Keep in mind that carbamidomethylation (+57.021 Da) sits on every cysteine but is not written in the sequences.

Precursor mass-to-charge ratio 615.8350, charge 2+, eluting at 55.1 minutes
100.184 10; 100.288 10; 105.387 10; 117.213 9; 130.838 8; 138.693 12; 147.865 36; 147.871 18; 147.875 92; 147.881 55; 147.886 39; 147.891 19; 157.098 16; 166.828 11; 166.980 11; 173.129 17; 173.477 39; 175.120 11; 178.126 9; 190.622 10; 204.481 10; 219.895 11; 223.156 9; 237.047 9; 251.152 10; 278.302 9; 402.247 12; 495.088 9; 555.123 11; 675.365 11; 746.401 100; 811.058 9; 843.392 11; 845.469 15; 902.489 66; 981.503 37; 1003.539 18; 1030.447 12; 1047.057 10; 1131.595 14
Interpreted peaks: {"175.120": "y1+ +R", "402.247": "y3+ +IN", "675.365": "y5+ +CI", "746.401": "y6+ +A", "845.469": "y7+ +V", "902.489": "y8+ +G", "1003.539": "y9+ +T", "1131.595": "y11+ +GA", "157.098": "b2+ +VG"}
Call: VGATGVACIINR, almost certain, 99%
Modifications: only the fixed ones | Formula: C51H91N17O16S | Monoisotopic mass: 1229.6550 Da | Matched intensity: 31% | Taxon: Nitratidesulfovibrio vulgaris | Measured neutral mass: 1229.655 Da

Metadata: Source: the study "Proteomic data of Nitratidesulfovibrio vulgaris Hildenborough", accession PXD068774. The sample comes from Nitratidesulfovibrio vulgaris str. Hildenborough. The sample: strain: Hildenborough DSM 644; material: whole cell pellet; treatment: no sulfamethoxazole; dose: 0 µM; medium: hydrogen, acetate, sulfate; time: day 31, late stationary phase; extract: tryptic digest of crude extract. The sample was digested using trypsin. Tandem mass spectra were obtained on Orbitrap Fusion by means of HCD fragmentation.